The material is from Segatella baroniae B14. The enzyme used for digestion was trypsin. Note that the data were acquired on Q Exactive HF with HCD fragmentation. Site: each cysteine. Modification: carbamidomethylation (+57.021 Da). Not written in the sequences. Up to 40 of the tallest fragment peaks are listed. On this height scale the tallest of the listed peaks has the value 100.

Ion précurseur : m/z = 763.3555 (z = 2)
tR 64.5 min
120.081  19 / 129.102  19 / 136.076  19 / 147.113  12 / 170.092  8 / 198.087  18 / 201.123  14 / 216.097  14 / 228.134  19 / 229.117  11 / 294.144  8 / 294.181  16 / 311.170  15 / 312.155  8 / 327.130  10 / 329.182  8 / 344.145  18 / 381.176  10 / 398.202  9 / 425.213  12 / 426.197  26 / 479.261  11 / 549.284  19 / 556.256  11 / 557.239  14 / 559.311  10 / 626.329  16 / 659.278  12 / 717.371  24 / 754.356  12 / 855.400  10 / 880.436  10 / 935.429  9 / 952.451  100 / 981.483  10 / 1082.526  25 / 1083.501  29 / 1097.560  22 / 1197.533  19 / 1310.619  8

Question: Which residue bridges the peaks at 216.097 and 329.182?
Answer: They sit 113.085 apart, and that matches leucine or isoleucine (L/I) (residue mass 113.084).

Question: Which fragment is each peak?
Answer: 147.113 (y1 +K); 294.181 (y2 +F); 479.261 (y4 +NA); 626.329 (y5 +F); 855.400 (y7 +ND); 952.451 (y8 +P); 1083.501 (y9 +M); 1197.533 (y10 +N); 1310.619 (y11 +I); 216.097 (b2 +QS); 329.182 (b3 +I); 129.102 (y1-18); 935.429 (y8-17); 198.087 (b2-18); 311.170 (b3-18); 312.155 (b3-17); 425.213 (b4-18); 426.197 (b4-17); 556.256 (b5-18); 557.239 (b5-17); 754.356 (p-18(2+)); 201.123 (SI internal); 228.134 (IN internal); 327.130 (PND internal); 659.278 (PNDFNA internal); 120.081 (imm. F)

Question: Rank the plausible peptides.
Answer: QSINMPNDFNAFK
ID confidence: 99%
Lower-ranked matches: -

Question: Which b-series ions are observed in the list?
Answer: b2 and b3.

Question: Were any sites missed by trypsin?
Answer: Zero missed sites.

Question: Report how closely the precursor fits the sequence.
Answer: From the calculated m/z, 763.3588, an error of -4.4 ppm follows.

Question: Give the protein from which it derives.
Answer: Threonine synthase (thrC, D8DYR9), residues 420 to 432.